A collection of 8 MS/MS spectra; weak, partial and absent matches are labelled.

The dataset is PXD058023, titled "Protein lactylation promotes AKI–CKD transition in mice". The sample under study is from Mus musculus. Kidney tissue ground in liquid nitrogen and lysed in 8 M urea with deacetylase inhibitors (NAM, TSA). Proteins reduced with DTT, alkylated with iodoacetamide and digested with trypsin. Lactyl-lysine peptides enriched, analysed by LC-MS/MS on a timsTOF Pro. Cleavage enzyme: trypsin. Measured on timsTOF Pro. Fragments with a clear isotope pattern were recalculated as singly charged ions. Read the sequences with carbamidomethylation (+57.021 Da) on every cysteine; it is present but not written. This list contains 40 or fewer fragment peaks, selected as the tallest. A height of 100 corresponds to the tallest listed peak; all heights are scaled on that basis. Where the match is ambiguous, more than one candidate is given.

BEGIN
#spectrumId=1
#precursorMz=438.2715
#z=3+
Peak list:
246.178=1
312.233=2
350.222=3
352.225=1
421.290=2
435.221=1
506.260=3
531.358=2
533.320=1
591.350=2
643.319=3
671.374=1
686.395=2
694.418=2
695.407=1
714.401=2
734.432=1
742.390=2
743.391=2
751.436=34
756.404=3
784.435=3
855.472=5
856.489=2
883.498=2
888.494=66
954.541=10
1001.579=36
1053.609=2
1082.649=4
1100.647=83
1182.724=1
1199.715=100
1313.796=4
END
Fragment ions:
ion	m/z
y2+	246.18
int. VLH	350.22
int. GYK(hib)	435.22
int. GYK(hib)A	506.26
y5+	694.42
y6+	751.44
y7+	888.49
y8+	1001.58
y9+	1100.65
y10+	1199.72
Candidate peptides: {"IVVLHGYK(hib)AVK": "90%"}
Matched intensity: 85% | From protein: Cytochrome P450 2E1 (Cyp2e1, Q05421)

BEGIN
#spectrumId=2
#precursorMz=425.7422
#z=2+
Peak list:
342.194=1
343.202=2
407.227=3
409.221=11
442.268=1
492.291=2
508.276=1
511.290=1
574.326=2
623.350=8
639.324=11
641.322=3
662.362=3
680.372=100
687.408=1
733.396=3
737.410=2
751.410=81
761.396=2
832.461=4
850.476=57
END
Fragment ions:
ion	m/z
y3+	409.22
b4+	442.27
b5-H2O+	511.29
y4+	623.35
y5-H2O+	662.36
y5+	680.37
y6-H2O+	733.40
y6+	751.41
precursor+	850.48
Candidate peptides: {"VAGK(hib)SFR": "90%"}
Matched intensity: 89% | From protein: Extended synaptotagmin-1 (Esyt1, Q3U7R1)

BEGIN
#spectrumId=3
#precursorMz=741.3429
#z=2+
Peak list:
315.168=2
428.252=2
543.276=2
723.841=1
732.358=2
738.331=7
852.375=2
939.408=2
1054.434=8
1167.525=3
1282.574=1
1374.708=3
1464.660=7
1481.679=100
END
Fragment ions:
ion	m/z
b2+	315.17
b3+	428.25
b4+	543.28
y6+	738.33
y7+	852.38
y8+	939.41
y9+	1054.43
y10+	1167.53
precursor+	1481.68
Candidate peptides: {"K(lac)NIDSNPYDTDK": "40%"}

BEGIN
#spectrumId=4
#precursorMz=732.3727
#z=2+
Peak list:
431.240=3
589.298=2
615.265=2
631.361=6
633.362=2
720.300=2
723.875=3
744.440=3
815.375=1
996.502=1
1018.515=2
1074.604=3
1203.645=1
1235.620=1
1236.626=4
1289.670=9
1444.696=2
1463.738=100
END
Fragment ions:
ion	m/z
y3+	431.24
y5+	631.36
b6+	720.30
y6+	744.44
b7-H2O+	815.38
y10+	1289.67
precursor+	1463.74
Candidate peptides: {"SSSEDK(hib)ITVHFK": "35%"}

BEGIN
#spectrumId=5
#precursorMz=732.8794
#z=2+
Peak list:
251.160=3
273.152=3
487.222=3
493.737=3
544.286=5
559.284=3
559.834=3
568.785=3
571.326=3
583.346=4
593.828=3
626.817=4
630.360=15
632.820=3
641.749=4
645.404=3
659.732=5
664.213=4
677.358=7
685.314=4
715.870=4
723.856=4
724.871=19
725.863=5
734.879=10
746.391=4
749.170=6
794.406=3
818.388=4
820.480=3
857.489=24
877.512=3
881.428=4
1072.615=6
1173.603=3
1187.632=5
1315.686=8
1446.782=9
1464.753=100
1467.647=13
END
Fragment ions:
ion	m/z
y9++	593.83
y5+	630.36
b6-NH3+	818.39
y7+	857.49
y10-H2O+	1315.69
precursor+	1464.75
Candidate peptides: {"MFDK(hib)NLQDLVR": "40%"}

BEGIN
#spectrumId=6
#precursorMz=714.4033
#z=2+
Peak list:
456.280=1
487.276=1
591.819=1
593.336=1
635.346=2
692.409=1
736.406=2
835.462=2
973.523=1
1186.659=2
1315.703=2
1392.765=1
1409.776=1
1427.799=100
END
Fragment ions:
ion	m/z
b3+	456.28
b9++	591.82
b4+	593.34
y5+	635.35
b5+	692.41
y6+	736.41
y7+	835.46
y9+	1186.66
precursor+	1427.80
Candidate peptides: {"IQK(hib)HVTFNQVK": "40%"}

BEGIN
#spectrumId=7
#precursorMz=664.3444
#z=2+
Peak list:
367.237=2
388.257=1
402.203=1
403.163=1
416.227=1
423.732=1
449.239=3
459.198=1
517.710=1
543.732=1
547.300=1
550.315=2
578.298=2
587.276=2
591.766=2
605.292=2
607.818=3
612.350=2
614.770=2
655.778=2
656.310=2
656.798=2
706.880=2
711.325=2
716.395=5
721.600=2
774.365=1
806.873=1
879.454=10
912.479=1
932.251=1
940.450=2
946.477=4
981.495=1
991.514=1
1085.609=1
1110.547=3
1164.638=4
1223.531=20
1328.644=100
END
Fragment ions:
ion	m/z
y3+	388.26
b3+	449.24
y8++	547.30
y6+	716.40
y7+	879.45
b7+	940.45
y9+	1164.64
Candidate peptides: {"YAK(hib)YAEQIQK": "40%"}

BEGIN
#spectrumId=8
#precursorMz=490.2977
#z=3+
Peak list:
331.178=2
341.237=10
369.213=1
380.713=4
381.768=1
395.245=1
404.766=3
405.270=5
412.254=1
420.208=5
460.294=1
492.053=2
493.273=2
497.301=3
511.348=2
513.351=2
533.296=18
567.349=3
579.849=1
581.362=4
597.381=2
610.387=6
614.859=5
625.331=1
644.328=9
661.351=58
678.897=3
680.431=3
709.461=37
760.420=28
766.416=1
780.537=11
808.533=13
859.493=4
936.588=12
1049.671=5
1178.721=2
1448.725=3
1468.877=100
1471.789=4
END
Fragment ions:
ion	m/z
y6++	331.18
int. GPK(hib)	369.21
y7++	380.71
b7++	404.77
y4+	420.21
y5+	533.30
b5+	610.39
y6-NH3+	644.33
y6+	661.35
b6+	709.46
y7+	760.42
a7+	780.54
b7+	808.53
y8+	859.49
b8+	936.59
b9+	1049.67
b10+	1178.72
precursor+	1468.88
Candidate peptides: {"LKGPK(hib)VVQLEGSK": "85%"}
Matched intensity: 84% | From protein: 6-phosphogluconate dehydrogenase, decarboxylating (Pgd, Q9DCD0)